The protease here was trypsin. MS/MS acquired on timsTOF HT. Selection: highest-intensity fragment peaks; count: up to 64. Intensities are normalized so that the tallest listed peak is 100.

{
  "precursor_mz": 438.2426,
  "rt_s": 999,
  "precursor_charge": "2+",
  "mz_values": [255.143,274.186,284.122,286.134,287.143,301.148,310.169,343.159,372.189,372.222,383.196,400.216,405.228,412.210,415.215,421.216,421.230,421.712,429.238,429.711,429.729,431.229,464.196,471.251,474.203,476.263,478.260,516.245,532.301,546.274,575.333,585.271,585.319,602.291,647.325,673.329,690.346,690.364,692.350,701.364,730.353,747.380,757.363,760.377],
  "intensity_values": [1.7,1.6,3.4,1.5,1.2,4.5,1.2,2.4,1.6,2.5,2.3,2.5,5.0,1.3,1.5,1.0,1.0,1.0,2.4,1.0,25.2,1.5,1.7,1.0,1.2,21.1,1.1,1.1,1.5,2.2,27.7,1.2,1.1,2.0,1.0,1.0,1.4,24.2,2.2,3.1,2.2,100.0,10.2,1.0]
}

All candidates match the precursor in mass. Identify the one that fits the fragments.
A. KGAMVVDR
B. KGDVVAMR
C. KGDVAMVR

C
How many b and y ions does each candidate match? 4 for A, 7 for B and 11 for C.

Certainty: confident
Explained peaks: {"y2": 274.19, "b3-NH3": 284.12, "b3": 301.15, "internal GDVA": 343.16, "a4": 372.22, "b4-NH3": 383.20, "b4": 400.22, "y3": 405.23, "prec-H2O++": 429.24, "prec-NH3++": 429.73, "b5": 471.25, "y4": 476.26, "y5": 575.33, "b6-NH3": 585.27, "b6": 602.29, "y6-NH3": 673.33, "y6": 690.36, "b7": 701.36, "y7-NH3": 730.35, "y7": 747.38}